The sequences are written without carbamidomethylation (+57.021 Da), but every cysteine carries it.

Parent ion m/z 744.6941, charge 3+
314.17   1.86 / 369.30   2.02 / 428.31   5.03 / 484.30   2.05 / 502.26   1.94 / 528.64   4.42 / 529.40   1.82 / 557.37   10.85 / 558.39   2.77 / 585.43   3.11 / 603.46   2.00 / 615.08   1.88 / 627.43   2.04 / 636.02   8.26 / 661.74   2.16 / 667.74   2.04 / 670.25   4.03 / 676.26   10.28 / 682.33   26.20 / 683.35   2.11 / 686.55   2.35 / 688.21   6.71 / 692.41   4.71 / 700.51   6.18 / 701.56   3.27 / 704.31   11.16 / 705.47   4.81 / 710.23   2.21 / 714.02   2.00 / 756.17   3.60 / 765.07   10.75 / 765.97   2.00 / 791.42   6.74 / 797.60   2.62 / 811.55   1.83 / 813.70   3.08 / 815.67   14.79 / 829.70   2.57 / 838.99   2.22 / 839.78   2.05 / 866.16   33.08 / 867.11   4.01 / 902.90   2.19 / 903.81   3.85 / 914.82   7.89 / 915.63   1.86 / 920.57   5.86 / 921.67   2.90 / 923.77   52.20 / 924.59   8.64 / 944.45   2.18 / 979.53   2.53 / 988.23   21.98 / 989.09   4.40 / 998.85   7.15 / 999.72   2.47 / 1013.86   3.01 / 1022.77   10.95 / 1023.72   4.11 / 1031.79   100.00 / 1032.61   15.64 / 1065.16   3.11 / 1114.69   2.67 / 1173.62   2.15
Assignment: GLSEDTTEETLK(+8)ESFEGSVR(+10), probability 99%
Chemical formula: C80[13C]12H148N18[15N]6O39; Bond coverage: 11 of 19; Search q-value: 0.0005; Order not fixed by the main ion series: G1-L2, T7-E8, T10-K12, S14-F15, G17-R20
Peak assignments:
314.17   1.86 <?> / 369.30   2.02 <b4-H2O> / 428.31   5.03 <y4> / 484.30   2.05 <b5-H2O> / 502.26   1.94 <b5> / 528.64   4.42 <?> / 529.40   1.82 <?> / 557.37   10.85 <y5> / 558.39   2.77 <y5 13C> / 585.43   3.11 <?> / 603.46   2.00 <?> / 615.08   1.88 <?> / 627.43   2.04 <?> / 636.02   8.26 <y11 2+> / 661.74   2.16 <?> / 667.74   2.04 <?> / 670.25   4.03 <?> / 676.26   10.28 <a7> / 682.33   26.20 <y18-H2O 3+ or y18-NH3 3+> / 683.35   2.11 <?> / 686.55   2.35 <?> / 688.21   6.71 <?> / 692.41   4.71 <?> / 700.51   6.18 <y12 2+> / 701.56   3.27 <?> / 704.31   11.16 <b7 or y6> / 705.47   4.81 <?> / 710.23   2.21 <?> / 714.02   2.00 <?> / 756.17   3.60 <?> / 765.07   10.75 <y13 2+ or b14 2+> / 765.97   2.00 <?> / 791.42   6.74 <y7> / 797.60   2.62 <?> / 811.55   1.83 <?> / 813.70   3.08 <?> / 815.67   14.79 <y14 2+> / 829.70   2.57 <?> / 838.99   2.22 <?> / 839.78   2.05 <?> / 866.16   33.08 <y15 2+> / 867.11   4.01 <?> / 902.90   2.19 <?> / 903.81   3.85 <?> / 914.82   7.89 <?> / 915.63   1.86 <?> / 920.57   5.86 <y8> / 921.67   2.90 <y8 13C> / 923.77   52.20 <y16 2+> / 924.59   8.64 <?> / 944.45   2.18 <b9-H2O> / 979.53   2.53 <?> / 988.23   21.98 <y17 2+> / 989.09   4.40 <?> / 998.85   7.15 <?> / 999.72   2.47 <?> / 1013.86   3.01 <?> / 1022.77   10.95 <y18-H2O 2+> / 1023.72   4.11 <?> / 1031.79   100.00 <y18 2+> / 1032.61   15.64 <?> / 1065.16   3.11 <?> / 1114.69   2.67 <?> / 1173.62   2.15 <?>

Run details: Species of origin: Mus musculus. The sample: material: embryonic stem cells; silac mix: empty vector IP (light) vs Tet1 FLAG IP (heavy). Enzymatic digestion was performed using trypsin. Instrument: LTQ Orbitrap Velos; fragmentation: CID. Fragment masses are of low resolution, good to about 0.5 m/z.